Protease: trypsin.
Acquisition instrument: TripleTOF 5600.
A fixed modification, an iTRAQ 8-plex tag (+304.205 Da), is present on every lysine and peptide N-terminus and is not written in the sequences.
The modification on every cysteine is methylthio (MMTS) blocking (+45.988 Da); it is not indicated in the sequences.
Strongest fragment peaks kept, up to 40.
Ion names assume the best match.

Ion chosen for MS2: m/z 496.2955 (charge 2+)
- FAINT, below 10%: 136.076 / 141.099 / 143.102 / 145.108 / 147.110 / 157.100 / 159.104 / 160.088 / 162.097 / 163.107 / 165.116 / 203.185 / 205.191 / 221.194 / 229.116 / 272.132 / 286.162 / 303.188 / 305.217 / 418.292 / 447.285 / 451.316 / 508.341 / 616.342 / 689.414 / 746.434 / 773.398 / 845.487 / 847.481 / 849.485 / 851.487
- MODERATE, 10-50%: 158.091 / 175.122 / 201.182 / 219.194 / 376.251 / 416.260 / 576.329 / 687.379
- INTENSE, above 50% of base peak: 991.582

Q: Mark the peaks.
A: {"y1+": 175.12, "y4+": 416.26, "y6+": 616.34, "b1+": 376.25, "b2+": 447.29, "b3+": 576.33, "b4+": 689.41, "b5+": 746.43, "y1-NH3+": 158.09, "parent+": 991.58}

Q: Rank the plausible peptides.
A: AAELGAR
Probability correct: 0.98

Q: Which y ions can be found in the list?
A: y1, y4 and y6.

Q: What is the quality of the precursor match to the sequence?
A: Calculation gives m/z 496.2955, hence an error of -0.1 ppm.